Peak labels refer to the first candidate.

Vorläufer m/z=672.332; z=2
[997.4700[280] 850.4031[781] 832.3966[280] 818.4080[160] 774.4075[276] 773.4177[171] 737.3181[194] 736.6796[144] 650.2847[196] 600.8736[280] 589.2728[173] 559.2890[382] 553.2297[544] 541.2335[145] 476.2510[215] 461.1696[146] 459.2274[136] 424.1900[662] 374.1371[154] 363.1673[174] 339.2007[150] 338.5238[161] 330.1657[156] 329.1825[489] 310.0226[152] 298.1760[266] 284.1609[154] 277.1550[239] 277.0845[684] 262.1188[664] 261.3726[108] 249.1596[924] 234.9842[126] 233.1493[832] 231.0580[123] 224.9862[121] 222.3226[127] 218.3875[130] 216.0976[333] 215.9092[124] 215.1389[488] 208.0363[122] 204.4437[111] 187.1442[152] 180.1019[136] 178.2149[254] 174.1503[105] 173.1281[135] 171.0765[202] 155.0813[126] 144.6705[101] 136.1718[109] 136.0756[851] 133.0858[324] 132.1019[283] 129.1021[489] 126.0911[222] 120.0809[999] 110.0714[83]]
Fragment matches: y1 (132.1019), y2 (233.1493), b2 (277.1550), b3 (424.1900), b4 (553.2297), b5 (650.2847), b6 (737.3181), b7 (850.4031), b8 (997.4700), y2-H2O (215.1389), y3-H2O (329.1825), y3-NH3 (330.1657), y4-H2O (476.2510), y7-H2O (773.4177), y7-NH3 (774.4075), b7-H2O (832.3966), a2 (249.1596), int(NT) (216.0976), int(FN) (262.1188), int(M[Oxidation]E) (277.0845), int(PSI) (298.1760), int(FNT) (363.1673), int(M[Oxidation]EP) (374.1371), int(M[Oxidation]EPS) (461.1696), int(PSIFN) (559.2890), Imm-F (120.0809), Imm-Y (136.0756)
Plausible peptides:
1. YIM[Oxidation]EPSIFNTL - very strong
Mods: oxidation on M3 | Molecular formula: C62H94N12O19S | Calculated monoisotopic mass: 1342.6479 Da | Explained intensity: 69% | Bonds covered: 9 of 10 | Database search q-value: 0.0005 | Protein: Negative elongation factor C/D (NELFCD, Q8IXH7) | Protein positions: 56-66 | Taxon: Homo sapiens | Order not shown by the fragments: Y1-I2

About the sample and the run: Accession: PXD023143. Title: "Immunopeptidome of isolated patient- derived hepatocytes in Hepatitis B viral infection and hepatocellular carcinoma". Sampled organism(s): Homo sapiens. Conditions of this sample: extract: HLA-I bound peptides (immunoprecipitation). Take into account that no protease digestion was applied to these peptides. Instrument: Orbitrap Fusion Lumos, HCD.